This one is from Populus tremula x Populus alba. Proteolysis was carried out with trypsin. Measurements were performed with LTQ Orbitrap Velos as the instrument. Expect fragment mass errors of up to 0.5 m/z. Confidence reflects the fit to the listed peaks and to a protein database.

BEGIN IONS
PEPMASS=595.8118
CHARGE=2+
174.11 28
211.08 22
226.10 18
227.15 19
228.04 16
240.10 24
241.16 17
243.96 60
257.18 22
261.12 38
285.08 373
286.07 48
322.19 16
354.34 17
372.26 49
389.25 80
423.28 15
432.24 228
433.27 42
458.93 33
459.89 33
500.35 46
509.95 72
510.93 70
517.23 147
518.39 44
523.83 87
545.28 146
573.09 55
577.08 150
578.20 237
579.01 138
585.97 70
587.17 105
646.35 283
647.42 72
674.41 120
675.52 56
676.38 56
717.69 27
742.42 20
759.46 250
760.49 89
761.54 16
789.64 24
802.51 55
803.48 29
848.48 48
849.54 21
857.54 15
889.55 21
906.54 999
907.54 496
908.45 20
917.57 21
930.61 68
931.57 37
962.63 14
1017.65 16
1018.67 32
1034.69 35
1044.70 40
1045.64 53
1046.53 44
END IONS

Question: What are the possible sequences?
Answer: [+57.0215]-VQFLEQQNK
Confidence in the match: fairly high, 90%

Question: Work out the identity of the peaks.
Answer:
257.18  a2
261.12  y2
285.08  b2
372.26  y3-NH3
389.25  y3
432.24  b3
433.27  b3 isotope
500.35  y4-NH3
517.23  y4
518.39  y4 isotope
545.28  b4
587.17  precursor-H2O++
646.35  y5
647.42  y5 isotope
674.41  b5
675.52  b5 isotope
742.42  y6-NH3
759.46  y6
760.49  y6 isotope
802.51  b6
803.48  b6 isotope
889.55  y7-NH3
906.54  y7
907.54  y7 isotope
930.61  b7
931.57  b7 isotope
1034.69  y8

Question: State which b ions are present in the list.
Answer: b2, b3, b4, b5, b6 and b7.

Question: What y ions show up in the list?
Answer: y2, y3, y4, y5, y6, y7 and y8.